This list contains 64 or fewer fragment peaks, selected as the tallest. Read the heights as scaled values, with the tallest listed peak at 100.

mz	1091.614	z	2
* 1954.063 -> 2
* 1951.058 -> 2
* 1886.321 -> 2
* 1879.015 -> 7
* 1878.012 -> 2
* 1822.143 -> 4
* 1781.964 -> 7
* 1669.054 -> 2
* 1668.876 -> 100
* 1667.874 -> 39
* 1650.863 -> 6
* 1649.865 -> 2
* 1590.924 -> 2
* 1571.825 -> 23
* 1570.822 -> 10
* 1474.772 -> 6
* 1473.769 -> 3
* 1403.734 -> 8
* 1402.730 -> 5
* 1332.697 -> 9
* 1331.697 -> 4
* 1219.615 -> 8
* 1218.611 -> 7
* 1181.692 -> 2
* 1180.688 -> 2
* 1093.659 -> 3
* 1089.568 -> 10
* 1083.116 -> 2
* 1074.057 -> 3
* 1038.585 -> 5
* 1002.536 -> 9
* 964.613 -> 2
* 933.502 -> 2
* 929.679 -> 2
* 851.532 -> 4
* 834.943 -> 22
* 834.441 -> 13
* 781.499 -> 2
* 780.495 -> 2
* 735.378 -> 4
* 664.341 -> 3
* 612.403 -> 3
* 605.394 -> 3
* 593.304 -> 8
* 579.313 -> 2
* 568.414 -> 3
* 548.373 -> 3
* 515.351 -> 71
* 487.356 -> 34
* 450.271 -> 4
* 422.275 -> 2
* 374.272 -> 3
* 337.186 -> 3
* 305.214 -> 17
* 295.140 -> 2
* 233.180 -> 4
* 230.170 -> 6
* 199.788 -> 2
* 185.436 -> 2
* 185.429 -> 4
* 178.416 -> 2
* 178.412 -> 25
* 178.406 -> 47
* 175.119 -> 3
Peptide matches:
* [+304.2071]-PLPPAAIESPAVAAPAYSR, probability 99%
Modified residues: a TMTpro tag on the N-terminus
Molecular formula: C94[13C]7H161N23[15N]2O28
Calculated monoisotopic mass: 2181.2118 Da
Backbone bonds with an ion: 13 of 18
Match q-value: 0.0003
Organism: Homo sapiens
Residues the ladder does not order: P1-L2, P10-A11, P15-S18
Fragment annotation: y1 (175.12), intact tag (305.21), int(PPAA) (337.19), a1 (374.27), int(PPAAI) (450.27), a2 (487.36), b2 (515.35), int(PPAAIE) (579.31), y5 (593.30), b3 (612.40), y6 (664.34), y7 (735.38), b5 (780.50), b5 isotope (781.50), y8 (834.44), b6 (851.53), b7 (964.61), y10 (1002.54), y11 (1089.57), b8 (1093.66), b9 (1180.69), b9 isotope (1181.69), y12 (1218.61), y12 isotope (1219.62), y13 (1331.70), y14 (1402.73), y14 isotope (1403.73), y15 (1473.77), y16 (1570.82), y17-18 (1649.87), y17 (1667.87)

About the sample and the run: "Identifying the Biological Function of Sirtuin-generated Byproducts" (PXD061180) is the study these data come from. This one is from Homo sapiens. Sample conditions: strain: HCT116; material: cell lysate; extract: soluble fraction after 48-58 °C heat gradient; multiplexed treatments: water control, O-acetyl-ADP-ribose, ADP-ribose, nicotinamide, NAD, AMP (1 mM each). Proteolysis: trypsin. Fragmentation by HCD; spectra measured on Orbitrap Fusion Lumos.